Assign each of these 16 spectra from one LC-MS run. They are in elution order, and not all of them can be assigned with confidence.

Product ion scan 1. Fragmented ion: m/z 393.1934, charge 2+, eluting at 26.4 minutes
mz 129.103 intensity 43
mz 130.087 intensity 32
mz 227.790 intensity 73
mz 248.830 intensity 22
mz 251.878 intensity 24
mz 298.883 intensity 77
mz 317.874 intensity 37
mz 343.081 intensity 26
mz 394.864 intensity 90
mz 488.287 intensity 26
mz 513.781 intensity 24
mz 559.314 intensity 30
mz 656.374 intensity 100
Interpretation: KHDPSTT (low, 60%)
Peaks accounted for: nothing assigned

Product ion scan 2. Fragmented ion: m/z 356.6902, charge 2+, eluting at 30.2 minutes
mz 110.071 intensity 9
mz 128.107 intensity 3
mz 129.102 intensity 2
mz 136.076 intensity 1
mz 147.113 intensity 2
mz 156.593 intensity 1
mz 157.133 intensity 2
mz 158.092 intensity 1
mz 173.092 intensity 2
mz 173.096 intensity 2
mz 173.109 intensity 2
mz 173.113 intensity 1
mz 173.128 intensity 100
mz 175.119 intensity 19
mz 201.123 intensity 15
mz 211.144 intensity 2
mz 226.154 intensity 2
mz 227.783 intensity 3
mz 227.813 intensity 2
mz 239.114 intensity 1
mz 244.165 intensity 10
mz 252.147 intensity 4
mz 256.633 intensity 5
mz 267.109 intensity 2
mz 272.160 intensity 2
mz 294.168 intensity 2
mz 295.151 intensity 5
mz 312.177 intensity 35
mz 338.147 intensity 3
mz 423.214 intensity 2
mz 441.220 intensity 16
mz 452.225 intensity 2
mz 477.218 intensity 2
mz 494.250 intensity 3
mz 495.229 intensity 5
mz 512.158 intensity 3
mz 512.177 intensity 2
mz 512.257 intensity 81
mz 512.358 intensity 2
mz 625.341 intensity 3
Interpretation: unidentified

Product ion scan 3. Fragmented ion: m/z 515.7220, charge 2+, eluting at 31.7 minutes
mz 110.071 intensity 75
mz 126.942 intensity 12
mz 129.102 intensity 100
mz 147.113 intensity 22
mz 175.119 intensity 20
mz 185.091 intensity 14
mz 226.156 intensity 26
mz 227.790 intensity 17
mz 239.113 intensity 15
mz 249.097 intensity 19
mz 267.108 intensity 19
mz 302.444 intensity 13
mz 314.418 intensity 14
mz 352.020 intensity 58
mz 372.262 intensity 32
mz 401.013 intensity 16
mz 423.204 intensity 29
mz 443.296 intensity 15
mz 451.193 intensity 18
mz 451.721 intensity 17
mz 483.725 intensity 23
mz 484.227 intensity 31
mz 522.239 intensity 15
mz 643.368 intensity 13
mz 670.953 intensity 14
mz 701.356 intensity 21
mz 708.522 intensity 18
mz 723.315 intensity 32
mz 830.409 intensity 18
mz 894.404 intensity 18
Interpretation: no confident match

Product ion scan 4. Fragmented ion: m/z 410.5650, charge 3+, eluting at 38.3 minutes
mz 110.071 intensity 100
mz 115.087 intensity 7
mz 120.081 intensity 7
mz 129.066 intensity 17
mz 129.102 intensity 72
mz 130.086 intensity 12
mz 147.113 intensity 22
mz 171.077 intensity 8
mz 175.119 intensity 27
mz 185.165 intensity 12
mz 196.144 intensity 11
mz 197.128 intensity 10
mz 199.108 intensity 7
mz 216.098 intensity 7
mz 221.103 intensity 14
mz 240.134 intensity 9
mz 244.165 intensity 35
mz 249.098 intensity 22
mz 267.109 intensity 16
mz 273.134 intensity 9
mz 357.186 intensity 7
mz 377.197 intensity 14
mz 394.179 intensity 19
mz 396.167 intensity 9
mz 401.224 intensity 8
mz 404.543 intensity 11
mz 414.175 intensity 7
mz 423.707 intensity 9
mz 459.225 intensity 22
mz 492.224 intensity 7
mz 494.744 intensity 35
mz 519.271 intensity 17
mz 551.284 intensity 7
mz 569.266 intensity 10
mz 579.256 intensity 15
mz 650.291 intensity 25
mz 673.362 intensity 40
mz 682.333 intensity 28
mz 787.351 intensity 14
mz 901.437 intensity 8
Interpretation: IVSEKPTTQAR (low, 60%)
Peaks accounted for: y_1 175.119, a_2 185.165, y_3-NH3 357.186, y_6 673.362

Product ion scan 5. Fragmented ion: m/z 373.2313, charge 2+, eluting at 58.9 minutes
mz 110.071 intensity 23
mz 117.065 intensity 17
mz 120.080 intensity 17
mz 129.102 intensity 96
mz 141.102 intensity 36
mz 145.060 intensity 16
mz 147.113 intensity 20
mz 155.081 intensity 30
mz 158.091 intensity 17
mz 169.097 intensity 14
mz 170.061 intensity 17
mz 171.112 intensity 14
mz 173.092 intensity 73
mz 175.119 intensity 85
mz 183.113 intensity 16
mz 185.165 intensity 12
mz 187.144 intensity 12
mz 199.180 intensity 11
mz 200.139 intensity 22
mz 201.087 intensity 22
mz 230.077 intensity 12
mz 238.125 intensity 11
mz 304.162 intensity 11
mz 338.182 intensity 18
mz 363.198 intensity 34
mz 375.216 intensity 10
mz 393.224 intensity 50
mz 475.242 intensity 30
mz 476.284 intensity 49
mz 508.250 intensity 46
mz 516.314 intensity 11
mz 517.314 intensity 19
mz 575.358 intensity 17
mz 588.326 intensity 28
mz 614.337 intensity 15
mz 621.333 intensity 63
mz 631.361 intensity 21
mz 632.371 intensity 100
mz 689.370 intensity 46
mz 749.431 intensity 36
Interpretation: LGVLTSR (moderate, 80%)
Peaks accounted for: y_1-NH3 158.091, b_2 171.112, y_1 175.119, y_3 363.198, y_4 476.284, y_6 632.371

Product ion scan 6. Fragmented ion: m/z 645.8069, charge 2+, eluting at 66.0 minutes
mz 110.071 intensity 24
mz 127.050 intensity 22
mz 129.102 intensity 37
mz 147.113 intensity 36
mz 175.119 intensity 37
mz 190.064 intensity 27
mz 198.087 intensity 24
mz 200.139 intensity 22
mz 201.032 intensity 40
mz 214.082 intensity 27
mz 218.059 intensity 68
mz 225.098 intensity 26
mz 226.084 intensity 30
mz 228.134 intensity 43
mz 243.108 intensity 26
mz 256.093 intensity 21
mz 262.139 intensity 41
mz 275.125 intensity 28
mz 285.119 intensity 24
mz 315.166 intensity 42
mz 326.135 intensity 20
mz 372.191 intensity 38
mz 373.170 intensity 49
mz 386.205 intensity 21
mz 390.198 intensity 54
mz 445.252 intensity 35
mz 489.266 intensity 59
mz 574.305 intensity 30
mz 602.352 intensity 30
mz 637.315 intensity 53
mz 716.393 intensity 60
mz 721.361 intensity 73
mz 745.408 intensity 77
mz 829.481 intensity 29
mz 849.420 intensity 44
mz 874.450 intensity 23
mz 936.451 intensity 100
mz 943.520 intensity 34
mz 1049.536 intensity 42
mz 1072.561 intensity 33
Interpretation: not identified

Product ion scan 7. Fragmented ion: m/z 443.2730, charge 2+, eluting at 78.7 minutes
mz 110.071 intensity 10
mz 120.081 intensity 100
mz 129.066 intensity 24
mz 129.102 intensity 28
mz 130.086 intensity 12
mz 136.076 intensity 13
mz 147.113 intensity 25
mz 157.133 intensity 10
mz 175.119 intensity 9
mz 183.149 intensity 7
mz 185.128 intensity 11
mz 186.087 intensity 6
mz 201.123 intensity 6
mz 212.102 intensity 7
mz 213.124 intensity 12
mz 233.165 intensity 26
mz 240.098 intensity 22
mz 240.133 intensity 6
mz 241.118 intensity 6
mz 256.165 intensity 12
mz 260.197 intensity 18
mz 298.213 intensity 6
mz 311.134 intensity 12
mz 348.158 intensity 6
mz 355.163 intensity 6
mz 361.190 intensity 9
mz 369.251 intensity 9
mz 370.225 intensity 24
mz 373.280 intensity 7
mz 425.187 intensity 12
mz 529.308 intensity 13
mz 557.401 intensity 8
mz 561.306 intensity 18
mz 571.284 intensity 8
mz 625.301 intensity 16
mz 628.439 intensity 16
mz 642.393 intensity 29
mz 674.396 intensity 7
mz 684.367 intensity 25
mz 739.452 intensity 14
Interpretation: EQAIALLK (high, 95%)
Peaks accounted for: y_1-H2O 129.102, y_1-NH3 130.086, y_1 147.113, b_2-H2O 240.098, y_2 260.197, b_3-H2O 311.134, y_3 373.280, y_5 557.401, y_6 628.439

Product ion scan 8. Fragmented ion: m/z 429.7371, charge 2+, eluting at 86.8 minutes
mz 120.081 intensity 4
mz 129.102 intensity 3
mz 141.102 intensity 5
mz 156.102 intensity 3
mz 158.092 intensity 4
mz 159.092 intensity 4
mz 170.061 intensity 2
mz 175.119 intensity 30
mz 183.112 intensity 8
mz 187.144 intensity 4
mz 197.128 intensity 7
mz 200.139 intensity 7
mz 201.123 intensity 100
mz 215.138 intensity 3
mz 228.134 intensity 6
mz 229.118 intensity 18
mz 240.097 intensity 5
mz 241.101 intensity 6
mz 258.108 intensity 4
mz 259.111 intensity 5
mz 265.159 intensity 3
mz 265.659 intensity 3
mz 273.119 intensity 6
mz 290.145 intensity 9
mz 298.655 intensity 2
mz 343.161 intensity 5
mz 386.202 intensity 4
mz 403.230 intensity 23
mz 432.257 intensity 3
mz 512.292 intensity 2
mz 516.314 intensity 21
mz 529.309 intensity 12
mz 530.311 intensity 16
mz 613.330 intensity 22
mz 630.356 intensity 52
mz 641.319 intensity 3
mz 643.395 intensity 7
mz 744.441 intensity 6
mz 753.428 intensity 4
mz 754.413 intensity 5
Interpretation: DLNLLDR (moderate, 80%)
Peaks accounted for: y_1-NH3 158.092, y_1 175.119, LN-CO internal 200.139, a_2 201.123, LN internal 228.134, b_2 229.118, y_2-NH3 273.119, y_2 290.145, b_3 343.161, y_3-NH3 386.202, y_3 403.230, y_4 516.314, y_5-NH3 613.330, y_5 630.356

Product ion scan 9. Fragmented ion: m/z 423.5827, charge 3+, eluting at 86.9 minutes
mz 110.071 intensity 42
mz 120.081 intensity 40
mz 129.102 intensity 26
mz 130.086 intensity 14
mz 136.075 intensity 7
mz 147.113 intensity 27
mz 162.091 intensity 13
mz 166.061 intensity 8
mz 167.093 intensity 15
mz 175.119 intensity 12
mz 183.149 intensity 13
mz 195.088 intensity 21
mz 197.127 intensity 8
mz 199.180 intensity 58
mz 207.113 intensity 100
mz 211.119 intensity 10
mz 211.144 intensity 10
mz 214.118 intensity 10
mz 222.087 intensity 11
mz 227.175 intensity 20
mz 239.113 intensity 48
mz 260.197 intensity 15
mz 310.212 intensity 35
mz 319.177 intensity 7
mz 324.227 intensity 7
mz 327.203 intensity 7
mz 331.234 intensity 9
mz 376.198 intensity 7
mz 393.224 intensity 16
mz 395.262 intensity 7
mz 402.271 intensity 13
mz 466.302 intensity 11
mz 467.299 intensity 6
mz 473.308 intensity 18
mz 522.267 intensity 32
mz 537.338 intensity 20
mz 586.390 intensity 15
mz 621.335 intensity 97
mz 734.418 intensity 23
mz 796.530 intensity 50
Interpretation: KPC(cam)SPKTLPLK (low, 55%); alternatively ADRGSVPIVNLK (very low, 25%)
Peaks accounted for, taking the likeliest candidate: y_1-H2O 129.102, y_1-NH3 130.086, y_1 147.113, y_2 260.197, y_7 796.530

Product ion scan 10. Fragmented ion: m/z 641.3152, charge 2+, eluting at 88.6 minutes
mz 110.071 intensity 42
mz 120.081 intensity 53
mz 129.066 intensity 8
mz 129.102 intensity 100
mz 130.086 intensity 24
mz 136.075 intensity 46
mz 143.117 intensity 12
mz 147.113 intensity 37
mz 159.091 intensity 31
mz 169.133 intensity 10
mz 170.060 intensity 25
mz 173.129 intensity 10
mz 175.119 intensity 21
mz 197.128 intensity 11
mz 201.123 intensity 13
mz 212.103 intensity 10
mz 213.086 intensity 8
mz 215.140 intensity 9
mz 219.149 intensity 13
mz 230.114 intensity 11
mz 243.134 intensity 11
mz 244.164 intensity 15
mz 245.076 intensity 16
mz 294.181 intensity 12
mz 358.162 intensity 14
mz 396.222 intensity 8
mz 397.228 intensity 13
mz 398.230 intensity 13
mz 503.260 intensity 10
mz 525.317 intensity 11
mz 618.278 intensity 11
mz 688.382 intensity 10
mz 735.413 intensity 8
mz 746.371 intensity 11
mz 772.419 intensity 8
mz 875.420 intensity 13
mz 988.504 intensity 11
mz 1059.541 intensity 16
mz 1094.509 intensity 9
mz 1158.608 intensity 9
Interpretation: unknown

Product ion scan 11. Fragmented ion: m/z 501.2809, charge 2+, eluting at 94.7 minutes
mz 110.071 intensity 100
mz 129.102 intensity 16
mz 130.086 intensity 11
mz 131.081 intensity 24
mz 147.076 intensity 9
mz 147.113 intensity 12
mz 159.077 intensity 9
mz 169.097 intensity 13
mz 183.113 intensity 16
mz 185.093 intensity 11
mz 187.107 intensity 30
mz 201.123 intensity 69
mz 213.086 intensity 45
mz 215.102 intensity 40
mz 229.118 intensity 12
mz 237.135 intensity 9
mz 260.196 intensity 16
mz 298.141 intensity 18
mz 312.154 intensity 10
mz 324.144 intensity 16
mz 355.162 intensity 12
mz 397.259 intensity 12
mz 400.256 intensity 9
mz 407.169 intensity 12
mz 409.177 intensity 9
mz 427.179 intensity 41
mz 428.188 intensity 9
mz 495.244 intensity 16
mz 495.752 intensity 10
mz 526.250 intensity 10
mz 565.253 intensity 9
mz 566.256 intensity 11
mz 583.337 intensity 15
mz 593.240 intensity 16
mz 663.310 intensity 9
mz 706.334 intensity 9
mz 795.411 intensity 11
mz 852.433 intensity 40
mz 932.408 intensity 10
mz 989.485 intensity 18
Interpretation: not identified

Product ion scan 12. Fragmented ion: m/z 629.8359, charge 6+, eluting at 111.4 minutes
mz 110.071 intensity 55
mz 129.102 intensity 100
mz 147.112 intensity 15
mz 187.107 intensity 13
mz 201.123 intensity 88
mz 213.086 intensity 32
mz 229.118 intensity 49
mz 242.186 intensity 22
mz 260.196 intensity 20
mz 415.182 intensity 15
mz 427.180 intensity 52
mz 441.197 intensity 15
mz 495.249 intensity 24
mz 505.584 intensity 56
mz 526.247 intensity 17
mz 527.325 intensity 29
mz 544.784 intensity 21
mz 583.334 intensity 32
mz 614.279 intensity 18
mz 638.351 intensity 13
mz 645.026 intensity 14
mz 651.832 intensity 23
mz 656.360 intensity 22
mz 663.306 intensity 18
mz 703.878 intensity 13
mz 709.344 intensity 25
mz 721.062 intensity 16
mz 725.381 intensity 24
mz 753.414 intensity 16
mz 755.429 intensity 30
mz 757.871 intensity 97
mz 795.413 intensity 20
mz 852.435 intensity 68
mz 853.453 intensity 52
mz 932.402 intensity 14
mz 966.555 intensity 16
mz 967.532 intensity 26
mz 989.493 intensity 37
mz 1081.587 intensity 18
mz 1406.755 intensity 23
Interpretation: not identified

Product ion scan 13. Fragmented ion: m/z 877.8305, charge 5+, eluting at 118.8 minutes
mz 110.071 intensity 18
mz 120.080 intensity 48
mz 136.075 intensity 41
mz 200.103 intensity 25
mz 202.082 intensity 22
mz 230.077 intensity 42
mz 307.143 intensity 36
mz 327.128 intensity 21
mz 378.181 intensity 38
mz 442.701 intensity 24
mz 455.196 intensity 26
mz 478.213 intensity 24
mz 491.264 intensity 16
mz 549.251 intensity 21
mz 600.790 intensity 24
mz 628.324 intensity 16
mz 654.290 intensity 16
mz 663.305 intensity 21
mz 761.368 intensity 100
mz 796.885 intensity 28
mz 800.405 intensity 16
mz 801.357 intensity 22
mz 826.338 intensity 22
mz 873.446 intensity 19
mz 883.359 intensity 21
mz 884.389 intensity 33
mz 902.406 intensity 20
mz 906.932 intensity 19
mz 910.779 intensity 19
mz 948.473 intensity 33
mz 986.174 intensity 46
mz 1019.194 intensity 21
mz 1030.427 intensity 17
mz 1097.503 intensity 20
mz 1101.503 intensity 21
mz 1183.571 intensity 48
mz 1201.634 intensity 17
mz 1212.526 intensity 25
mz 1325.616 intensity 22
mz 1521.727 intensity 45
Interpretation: unknown

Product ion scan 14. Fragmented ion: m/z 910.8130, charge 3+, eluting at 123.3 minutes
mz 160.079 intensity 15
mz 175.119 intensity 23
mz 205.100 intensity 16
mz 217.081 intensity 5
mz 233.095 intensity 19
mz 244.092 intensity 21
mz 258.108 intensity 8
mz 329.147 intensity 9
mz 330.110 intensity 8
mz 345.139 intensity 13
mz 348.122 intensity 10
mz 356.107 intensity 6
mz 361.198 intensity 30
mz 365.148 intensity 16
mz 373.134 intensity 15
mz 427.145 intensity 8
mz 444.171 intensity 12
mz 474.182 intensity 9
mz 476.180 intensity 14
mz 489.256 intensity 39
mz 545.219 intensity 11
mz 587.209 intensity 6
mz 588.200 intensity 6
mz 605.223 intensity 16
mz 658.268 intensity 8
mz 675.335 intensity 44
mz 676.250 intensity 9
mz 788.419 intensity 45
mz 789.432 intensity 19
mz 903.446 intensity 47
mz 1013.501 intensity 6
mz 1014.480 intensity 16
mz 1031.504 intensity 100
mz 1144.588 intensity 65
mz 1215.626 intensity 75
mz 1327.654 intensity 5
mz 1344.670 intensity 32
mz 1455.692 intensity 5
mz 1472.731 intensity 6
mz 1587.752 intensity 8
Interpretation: unidentified
Some peaks fit a peptide that may have been co-isolated: MTDQEAIQDLWQWR/2 at m/z 910.43, with y_1 175.119, b_2 233.095, b_3 348.122, y_2 361.198, b_4 476.180, y_3 489.256, b_5 605.223, y_4 675.335, y_5 788.419, y_6 903.446, y_7 1031.504, y_8 1144.588, y_9 1215.626, y_10 1344.670, y_11 1472.731, y_12 1587.752

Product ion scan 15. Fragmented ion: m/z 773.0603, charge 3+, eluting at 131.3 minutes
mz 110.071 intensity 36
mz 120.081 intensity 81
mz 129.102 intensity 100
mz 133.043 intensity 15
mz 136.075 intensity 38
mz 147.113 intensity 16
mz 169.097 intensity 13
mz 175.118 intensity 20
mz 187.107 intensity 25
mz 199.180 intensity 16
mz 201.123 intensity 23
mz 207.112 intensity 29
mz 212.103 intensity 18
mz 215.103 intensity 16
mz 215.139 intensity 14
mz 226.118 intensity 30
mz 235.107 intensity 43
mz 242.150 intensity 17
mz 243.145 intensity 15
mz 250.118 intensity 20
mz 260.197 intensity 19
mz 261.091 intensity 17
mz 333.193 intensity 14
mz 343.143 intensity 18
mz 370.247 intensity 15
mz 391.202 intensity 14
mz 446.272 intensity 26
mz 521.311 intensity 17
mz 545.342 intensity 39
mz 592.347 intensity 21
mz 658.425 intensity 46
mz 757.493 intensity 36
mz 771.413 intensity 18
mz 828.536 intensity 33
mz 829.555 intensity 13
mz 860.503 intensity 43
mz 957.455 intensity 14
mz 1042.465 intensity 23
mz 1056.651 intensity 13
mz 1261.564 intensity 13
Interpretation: no confident match
Some peaks fit a peptide that may have been co-isolated: SFVPNMIGGASQADLAVLVISAR/3 at m/z 772.75, with y_1 175.118, b_2 235.107, y_4 446.272, y_5 545.342, y_6 658.425, y_7 757.493, y_8 828.536

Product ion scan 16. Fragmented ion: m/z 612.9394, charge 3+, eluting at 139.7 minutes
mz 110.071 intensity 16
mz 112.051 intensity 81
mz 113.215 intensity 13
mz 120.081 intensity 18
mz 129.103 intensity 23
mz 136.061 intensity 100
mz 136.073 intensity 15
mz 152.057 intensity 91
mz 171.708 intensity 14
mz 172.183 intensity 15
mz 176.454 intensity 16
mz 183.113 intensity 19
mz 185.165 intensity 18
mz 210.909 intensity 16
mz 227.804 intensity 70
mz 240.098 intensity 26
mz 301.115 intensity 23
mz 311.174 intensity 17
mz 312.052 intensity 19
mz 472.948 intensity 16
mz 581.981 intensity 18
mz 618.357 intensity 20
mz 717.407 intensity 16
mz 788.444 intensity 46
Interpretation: no reliable match

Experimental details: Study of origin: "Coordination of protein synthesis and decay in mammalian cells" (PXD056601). Sampled organism(s): Mus musculus. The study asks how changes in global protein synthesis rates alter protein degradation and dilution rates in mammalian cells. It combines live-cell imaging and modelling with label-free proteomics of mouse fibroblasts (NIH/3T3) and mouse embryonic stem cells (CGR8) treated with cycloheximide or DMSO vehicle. The digesting enzyme was trypsin. MS instrument: Orbitrap Exploris 480 | fragmentation: HCD.